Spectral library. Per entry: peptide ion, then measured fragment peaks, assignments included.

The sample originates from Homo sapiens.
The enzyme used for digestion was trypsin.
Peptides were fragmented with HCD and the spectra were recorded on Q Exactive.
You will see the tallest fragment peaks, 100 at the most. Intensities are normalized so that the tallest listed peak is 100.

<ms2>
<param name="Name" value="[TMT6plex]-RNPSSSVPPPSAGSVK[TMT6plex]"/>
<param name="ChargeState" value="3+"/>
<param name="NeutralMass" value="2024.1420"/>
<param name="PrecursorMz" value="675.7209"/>
<masses>135.153 136.790 137.127 138.055 147.441 148.970 157.097 159.980 163.025 167.117 175.119 176.118 176.158 195.113 204.087 230.170 230.982 235.118 237.897 241.136 247.197 248.181 282.143 344.248 344.934 376.275 402.246 405.723 406.173 414.731 415.737 420.729 429.735 437.764 447.313 465.271 470.263 475.344 479.269 486.289 496.797 505.799 527.796 534.817 562.373 576.315 619.396 643.380 643.852 658.367 690.431 777.355 777.468 788.458 814.451 828.451 830.465 834.376 841.446 858.463 874.517 878.368 899.520 905.410 911.519 912.514 920.605 929.536 957.533 971.572 973.587 1069.634 1095.572 1342.886 1930.918 2002.079</masses>
<heights>2 2 2 4 2 2 2 2 2 3 11 2 2 3 2 26 2 10 3 3 4 15 4 5 3 29 3 3 3 6 26 12 38 21 3 30 3 6 30 100 3 14 23 25 7 3 28 3 12 4 13 4 16 4 4 4 12 15 14 26 71 6 4 13 3 4 4 92 34 41 4 4 4 4 5 5</heights>
<ion>"" "" "" "" "" "" "" "" "" "int PP-CO" "" "" "" "int PP" "" "tag ion" "" "" "" "" "" "" "int PPS" "" "" "y1" "" "" "" "" "" "b6-H2O 2+" "b6 2+" "y7 2+" "" "" "b7-H2O 2+" "y2" "b7 2+" "y8 2+" "" "" "b8 2+" "y9 2+" "y3" "" "y4" "" "" "" "y5" "" "y6" "" "" "" "a6" "" "" "b6" "y7" "" "" "" "" "" "" "a7" "b7" "y8" "" "" "" "" "" ""</ion>
</ms2>
Confidence in the match: firm

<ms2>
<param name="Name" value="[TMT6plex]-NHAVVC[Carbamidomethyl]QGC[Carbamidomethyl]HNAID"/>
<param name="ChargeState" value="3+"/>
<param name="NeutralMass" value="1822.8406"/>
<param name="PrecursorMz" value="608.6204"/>
<masses>133.043 143.118 157.133 158.092 167.056 175.119 175.157 178.064 182.199 186.087 196.056 225.043 227.142 230.170 239.095 240.637 241.139 246.098 248.180 252.109 260.107 262.660 270.102 276.156 276.642 276.658 276.674 289.096 298.097 299.063 305.134 312.195 316.218 323.146 326.192 327.692 341.189 341.689 344.213 346.117 355.119 361.729 363.145 375.727 376.276 412.139 415.249 434.551 438.153 453.276 455.555 455.742 464.247 466.151 469.161 478.154 480.268 481.272 483.177 488.878 502.900 504.335 520.276 524.314 535.280 540.199 544.311 548.786 552.310 556.796 572.630 575.993 580.192 582.795 588.320 599.794 614.301 615.211 623.383 628.295 632.394 643.209 651.231 651.378 653.287 682.828 696.829 729.256 740.226 747.393 750.446 753.848 757.249 811.257 828.285 856.318 910.482 927.362 955.387 1832.412</masses>
<heights>6 1 2 2 2 1 1 2 1 2 1 2 48 12 4 6 77 2 6 8 1 13 2 5 2 100 2 5 3 2 1 18 7 2 35 2 2 7 32 1 2 2 2 9 5 2 2 2 2 9 5 5 2 2 5 2 2 71 2 2 1 3 1 5 2 7 1 1 41 3 2 2 7 2 5 2 2 3 2 2 2 6 6 26 2 2 2 1 2 1 14 9 7 2 5 7 2 2 2 2</heights>
<ion>"imm. C(cam)" "" "" "int QG-CO" "" "" "" "" "" "int QG" "" "" "" "tag ion" "" "" "b2 2+" "" "" "int HN" "int VC[Carbamidomethyl]" "" "int C[Carbamidomethyl]H-CO" "" "" "b3 2+" "" "int C[Carbamidomethyl]Q" "int C[Carbamidomethyl]H" "" "" "" "a1" "int HNA" "b4 2+" "" "" "" "b1" "int C[Carbamidomethyl]QG" "int GC[Carbamidomethyl]H" "" "" "b5 2+" "" "int C[Carbamidomethyl]HN" "" "" "" "a2" "" "b6 2+" "b2-NH3" "" "int GC[Carbamidomethyl]HN" "" "" "b2" "int QGC[Carbamidomethyl]H" "" "" "" "" "a3" "b3-NH3" "" "" "" "b3" "" "" "" "" "" "" "" "" "" "a4" "b9 2+" "" "" "" "b4" "" "" "b10 2+" "" "" "" "b5" "b11 2+" "" "" "" "" "b6" "" "" ""</ion>
</ms2>
Confidence in the match: firm

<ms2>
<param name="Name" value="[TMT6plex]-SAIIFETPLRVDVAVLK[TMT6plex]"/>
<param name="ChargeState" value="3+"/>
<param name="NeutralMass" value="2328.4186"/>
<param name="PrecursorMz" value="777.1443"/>
<masses>120.081 136.076 155.081 173.150 175.119 176.159 183.149 186.153 188.160 211.144 214.107 217.134 230.170 240.134 248.181 277.118 283.140 289.207 306.156 317.202 321.156 325.118 327.191 334.151 345.197 350.182 350.218 360.244 376.275 378.177 388.239 423.291 440.276 444.265 451.266 463.307 473.327 475.343 489.360 492.220 501.323 532.365 564.312 586.413 588.428 591.335 614.407 629.418 659.464 662.370 669.935 677.435 679.405 682.387 698.446 700.455 715.464 720.462 758.533 761.477 762.802 768.941 771.477 784.981 786.453 788.938 797.452 845.577 858.516 871.506 872.000 873.562 890.519 911.483 915.057 919.507 920.010 921.032 921.545 939.478 971.602 972.626 978.080 991.567 1007.117 1030.521 1050.635 1052.559 1079.649 1086.152 1086.654 1088.157 1107.671 1254.739 1436.752 1536.861 1674.982 2014.171 2020.189 2021.197</masses>
<heights>26 24 5 8 14 6 7 6 9 4 6 6 100 5 19 4 4 10 11 23 9 5 16 9 9 32 20 10 72 28 47 13 4 8 5 4 12 4 25 17 46 11 9 5 17 12 41 40 20 11 7 11 7 4 9 8 5 20 26 17 9 10 5 5 25 4 17 10 9 6 7 12 26 6 9 8 10 5 7 18 7 8 6 15 5 5 6 8 4 11 28 28 5 6 4 4 4 6 4 8</heights>
<ion>"imm. F" "" "" "" "" "" "int PL-CO" "" "" "int PL" "" "" "tag ion" "" "" "int FE" "" "a1" "" "b1" "" "" "" "" "" "" "" "a2" "y1" "" "b2" "" "" "" "" "" "a3" "" "y2" "" "b3" "" "" "a4" "y3" "" "b4" "" "y4" "" "y10 2+" "" "b10 2+" "" "" "" "" "y11 2+" "y5" "b5" "" "" "p-NH3 3+" "y12 2+" "b12 2+" "" "" "" "y13 2+" "b14 2+" "b14 2+ isotope" "y6" "b6" "" "y14 2+" "" "" "b15 2+" "" "" "y15 2+" "y7" "" "b7" "y16 2+" "" "" "" "" "" "" "" "" "" "" "" "" "" "" ""</ion>
</ms2>
Confidence in the match: firm

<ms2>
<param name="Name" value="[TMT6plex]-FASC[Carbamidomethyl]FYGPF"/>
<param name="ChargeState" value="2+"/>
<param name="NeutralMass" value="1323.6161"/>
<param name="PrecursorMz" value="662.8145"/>
<masses>120.081 123.919 136.076 142.119 147.043 149.800 155.082 157.134 163.556 166.086 169.449 172.541 173.092 173.150 175.119 175.156 176.159 179.484 183.112 188.160 195.077 201.123 211.782 217.133 223.482 226.118 230.170 231.061 239.582 248.180 263.125 263.139 287.530 303.178 320.161 331.218 331.255 349.243 357.083 358.229 365.238 370.092 374.260 376.276 377.240 395.122 397.069 397.121 400.773 402.255 428.409 430.248 442.323 448.276 459.419 475.347 487.308 489.359 507.313 517.297 521.325 523.804 535.308 539.338 543.332 548.046 549.322 552.332 604.328 626.370 642.402 667.344 676.416 677.328 695.338 723.399 741.398 751.395 755.487 761.363 779.326 779.378 814.413 822.419 842.407 850.416 977.472 1005.472 1062.494 1121.296 1295.651 1324.569 1337.766</masses>
<heights>59 2 38 2 2 2 29 3 2 2 2 2 3 4 3 3 5 3 2 2 3 3 2 4 2 3 100 5 2 19 5 97 3 4 13 14 3 4 4 3 14 3 5 81 32 5 3 4 3 32 3 11 4 24 3 3 3 5 7 7 5 3 36 14 5 3 29 6 18 20 12 45 4 7 70 4 5 6 4 4 5 93 49 6 39 32 20 13 6 4 6 5 5</heights>
<ion>"imm. F" "" "imm. Y" "" "" "" "" "" "" "y1" "" "" "" "" "" "" "" "" "" "" "" "" "" "" "" "" "tag ion" "" "" "" "" "y2" "" "" "y3" "" "" "a1" "" "" "" "" "" "" "b1" "" "" "" "" "" "" "" "" "b2" "" "" "" "" "a3" "b3-H2O" "" "" "b3" "" "" "" "" "" "" "" "" "a4" "" "b4-H2O" "b4" "" "" "" "" "" "" "" "a5" "" "b5" "" "a6" "b6" "b7" "" "" "" ""</ion>
</ms2>
Confidence in the match: firm

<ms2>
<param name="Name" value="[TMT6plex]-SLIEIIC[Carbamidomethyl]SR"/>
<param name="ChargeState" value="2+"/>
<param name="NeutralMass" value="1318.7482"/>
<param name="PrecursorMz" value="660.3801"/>
<masses>120.081 133.043 136.076 155.081 157.108 158.092 159.092 173.149 175.119 175.156 176.160 186.153 188.159 197.129 199.181 201.123 202.119 215.139 217.133 227.103 227.176 228.134 229.167 230.170 232.140 233.165 235.118 243.133 245.125 248.070 248.181 256.145 262.151 270.142 274.122 287.192 289.207 301.243 315.260 317.202 319.677 329.238 343.255 345.197 356.218 365.238 376.276 377.239 387.143 387.204 388.129 393.252 402.218 402.291 405.155 419.738 422.181 430.286 442.323 443.251 456.339 475.344 489.359 490.322 497.282 511.284 515.375 518.239 525.283 534.291 535.267 539.278 543.370 547.339 557.298 563.832 614.876 615.823 628.376 644.418 645.375 648.349 651.378 672.359 672.414 687.381 731.341 757.497 777.392 785.497 802.396 890.476 898.584 1003.559 1090.592 1144.615 1147.619 1161.630 1162.630 1164.639</masses>
<heights>31 11 9 3 3 15 16 6 47 3 5 8 11 2 6 3 2 6 2 3 7 2 2 100 7 6 2 9 7 5 52 5 11 3 8 2 15 5 3 37 3 3 9 3 9 3 32 3 3 6 3 3 3 15 25 6 9 33 3 2 3 6 2 5 2 3 3 6 3 9 14 13 28 10 2 3 8 7 2 8 3 24 12 2 96 5 3 8 15 56 2 25 18 17 25 12 3 31 77 38</heights>
<ion>"" "imm. C(cam)" "" "" "y1-H2O" "y1-NH3" "" "" "y1" "" "" "" "" "" "int LI-CO" "" "" "int IE-CO" "" "" "int LI" "" "" "tag ion" "" "" "" "int IE" "y2-NH3" "int C[Carbamidomethyl]S" "" "" "y2" "" "int IC[Carbamidomethyl]" "" "a1" "" "" "b1" "" "" "" "" "int LIE" "" "" "" "" "int IIC[Carbamidomethyl]" "" "" "" "a2" "y3-NH3" "" "y3" "b2" "" "" "" "" "" "" "" "" "a3" "y4-NH3" "" "" "y4" "" "b3" "" "" "" "" "" "" "a4" "" "y5" "p-H2O 2+" "" "b4" "" "" "a5" "y6" "b5" "" "y7" "b6" "y8" "" "" "" "" "" ""</ion>
</ms2>
Confidence in the match: firm

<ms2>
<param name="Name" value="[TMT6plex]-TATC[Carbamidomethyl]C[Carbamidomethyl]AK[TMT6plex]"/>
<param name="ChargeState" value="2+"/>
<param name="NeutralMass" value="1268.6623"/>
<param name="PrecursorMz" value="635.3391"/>
<masses>133.043 140.081 141.102 143.082 155.082 168.077 169.097 170.092 171.076 172.107 173.149 175.119 175.156 176.160 186.153 188.159 191.010 198.087 202.515 208.109 224.103 226.119 229.130 229.166 230.170 243.325 245.219 248.181 255.109 255.145 258.468 259.196 268.140 270.156 272.171 287.191 300.118 303.223 312.166 313.208 329.193 331.217 351.649 354.214 374.259 376.275 402.254 410.218 412.229 418.426 447.313 447.339 475.307 503.302 514.727 602.862 607.342 613.326 615.448 620.635 626.332 639.832 640.333 653.497 659.330 663.335 678.343 695.383 701.686 702.020 734.374 734.704 754.358 767.372 782.393 795.370 796.398 796.899 823.364 824.399 831.904 838.423 860.414 868.424 881.447 894.405 917.453 921.447 922.464 939.457 994.495 1040.503 1067.528 1076.501 1093.534 1094.534 1111.543 1112.543 1114.553 1158.716</masses>
<heights>2 2 9 5 4 3 4 3 13 2 5 5 2 14 6 6 2 5 2 2 3 3 2 4 100 2 2 3 2 12 2 3 2 5 4 11 3 17 4 3 3 38 2 3 5 31 24 3 3 2 20 2 4 19 3 11 16 14 3 3 13 17 22 3 3 16 11 19 14 14 4 4 4 27 5 17 3 3 13 12 10 3 14 23 4 10 4 12 5 18 15 20 4 4 4 5 74 78 69 3</heights>
<ion>"imm. C(cam)" "" "" "" "" "" "" "" "" "" "" "" "" "" "" "" "" "" "" "" "" "" "" "" "tag ion" "" "" "" "" "" "" "" "" "" "" "" "" "a1" "" "" "" "b1" "" "" "a2" "y1" "b2" "" "" "" "y2" "" "a3" "b3" "" "" "y3" "" "" "" "p-H2O 2+" "" "" "" "" "b4" "" "" "" "" "" "" "" "y4" "" "a5" "" "" "b5" "" "" "" "" "y5" "" "b6" "" "y6-H2O" "" "y6" "" "" "" "" "" "" "" "" "" ""</ion>
</ms2>
Confidence in the match: firm